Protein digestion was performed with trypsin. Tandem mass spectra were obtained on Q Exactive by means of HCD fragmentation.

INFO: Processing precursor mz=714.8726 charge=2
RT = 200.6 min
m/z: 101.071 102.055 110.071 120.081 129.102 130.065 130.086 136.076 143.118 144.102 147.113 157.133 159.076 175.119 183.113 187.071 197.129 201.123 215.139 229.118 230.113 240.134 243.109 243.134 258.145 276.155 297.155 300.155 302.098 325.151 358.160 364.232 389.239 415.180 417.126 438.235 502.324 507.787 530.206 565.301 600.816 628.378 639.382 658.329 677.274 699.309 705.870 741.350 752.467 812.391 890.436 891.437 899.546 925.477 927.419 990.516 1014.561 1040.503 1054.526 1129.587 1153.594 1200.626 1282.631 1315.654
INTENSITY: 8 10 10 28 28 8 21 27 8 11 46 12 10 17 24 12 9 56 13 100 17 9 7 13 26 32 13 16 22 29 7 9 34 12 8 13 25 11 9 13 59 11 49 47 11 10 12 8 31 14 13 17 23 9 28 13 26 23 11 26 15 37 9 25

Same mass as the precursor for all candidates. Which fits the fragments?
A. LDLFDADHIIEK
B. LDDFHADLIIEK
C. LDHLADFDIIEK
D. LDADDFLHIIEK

D (LDADDFLHIIEK). The b and y ion matches total 14 for A, 14 for B, 14 for C and 23 for D.

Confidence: high, 99%
Explained peaks:
m/z 102.055: imm. E
m/z 110.071: imm. H
m/z 120.081: imm. F
m/z 129.102: y1-H2O
m/z 130.086: y1-NH3
m/z 147.113: y1
m/z 159.076: internal-DA-CO
m/z 187.071: internal-DA
m/z 201.123: a2
m/z 215.139: internal-IE-CO
m/z 229.118: b2
m/z 243.134: internal-IE
m/z 258.145: y2-H2O
m/z 276.155: y2
m/z 300.155: b3
m/z 302.098: internal-DAD
m/z 364.232: internal-LHI
m/z 389.239: y3
m/z 415.180: b4
m/z 417.126: internal-DADD
m/z 502.324: y4
m/z 507.787: y8 2+
m/z 530.206: b5
m/z 565.301: y9 2+
m/z 600.816: y10 2+
m/z 639.382: y5
m/z 658.329: y11 2+
m/z 677.274: b6
m/z 705.870: precursor-H2O 2+
m/z 752.467: y6
m/z 927.419: b8
m/z 1014.561: y8
m/z 1040.503: b9
m/z 1129.587: y9
m/z 1153.594: b10
m/z 1200.626: y10
m/z 1282.631: b11
m/z 1315.654: y11